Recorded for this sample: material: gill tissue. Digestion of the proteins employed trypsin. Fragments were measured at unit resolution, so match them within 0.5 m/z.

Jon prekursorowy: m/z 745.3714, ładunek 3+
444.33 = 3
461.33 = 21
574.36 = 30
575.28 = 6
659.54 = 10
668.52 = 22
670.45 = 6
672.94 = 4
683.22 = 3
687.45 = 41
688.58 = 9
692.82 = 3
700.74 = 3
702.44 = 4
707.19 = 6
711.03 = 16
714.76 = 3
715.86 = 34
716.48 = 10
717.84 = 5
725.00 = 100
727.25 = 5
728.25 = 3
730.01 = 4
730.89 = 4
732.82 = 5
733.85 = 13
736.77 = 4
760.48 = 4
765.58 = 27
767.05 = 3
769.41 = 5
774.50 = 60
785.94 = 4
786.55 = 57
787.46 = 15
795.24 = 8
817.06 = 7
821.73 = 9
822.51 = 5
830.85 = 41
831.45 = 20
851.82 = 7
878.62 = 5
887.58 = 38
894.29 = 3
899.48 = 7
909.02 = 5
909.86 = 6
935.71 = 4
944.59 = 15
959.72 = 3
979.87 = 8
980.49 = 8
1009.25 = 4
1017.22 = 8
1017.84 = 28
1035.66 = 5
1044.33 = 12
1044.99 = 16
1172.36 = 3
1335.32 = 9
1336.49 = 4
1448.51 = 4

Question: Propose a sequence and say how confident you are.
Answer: AEFTPHTDTGDYIVIINAEK (prob. 0.99)

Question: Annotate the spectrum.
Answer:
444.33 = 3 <y4-17>
461.33 = 21 <y4>
574.36 = 30 <y5>
575.28 = 6 <y5 13C>
659.54 = 10 <b12-18^2 or y12-18^2>
668.52 = 22 <y12^2 or b12^2>
670.45 = 6 <y6-17>
672.94 = 4 <unassigned>
683.22 = 3 <b6>
687.45 = 41 <y6>
688.58 = 9 <y6 13C>
692.82 = 3 <unassigned>
700.74 = 3 <unassigned>
702.44 = 4 <unassigned>
707.19 = 6 <unassigned>
711.03 = 16 <unassigned>
714.76 = 3 <unassigned>
715.86 = 34 <b13-18^2 or y19-18^3>
716.48 = 10 <unassigned>
717.84 = 5 <unassigned>
725.00 = 100 <b13^2>
727.25 = 5 <unassigned>
728.25 = 3 <unassigned>
730.01 = 4 <unassigned>
730.89 = 4 <unassigned>
732.82 = 5 <unassigned>
733.85 = 13 <unassigned>
736.77 = 4 <unassigned>
760.48 = 4 <unassigned>
765.58 = 27 <b14-18^2>
767.05 = 3 <unassigned>
769.41 = 5 <unassigned>
774.50 = 60 <b14^2>
785.94 = 4 <unassigned>
786.55 = 57 <y7>
787.46 = 15 <y7 13C>
795.24 = 8 <unassigned>
817.06 = 7 <unassigned>
821.73 = 9 <unassigned>
822.51 = 5 <unassigned>
830.85 = 41 <b15^2>
831.45 = 20 <unassigned>
851.82 = 7 <unassigned>
878.62 = 5 <unassigned>
887.58 = 38 <b16^2>
894.29 = 3 <unassigned>
899.48 = 7 <unassigned>
909.02 = 5 <unassigned>
909.86 = 6 <unassigned>
935.71 = 4 <unassigned>
944.59 = 15 <unassigned>
959.72 = 3 <unassigned>
979.87 = 8 <unassigned>
980.49 = 8 <unassigned>
1009.25 = 4 <unassigned>
1017.22 = 8 <unassigned>
1017.84 = 28 <y18^2>
1035.66 = 5 <unassigned>
1044.33 = 12 <unassigned>
1044.99 = 16 <b19^2>
1172.36 = 3 <unassigned>
1335.32 = 9 <unassigned>
1336.49 = 4 <unassigned>
1448.51 = 4 <unassigned>

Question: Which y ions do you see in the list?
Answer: y4, y5, y6, y7 and y18.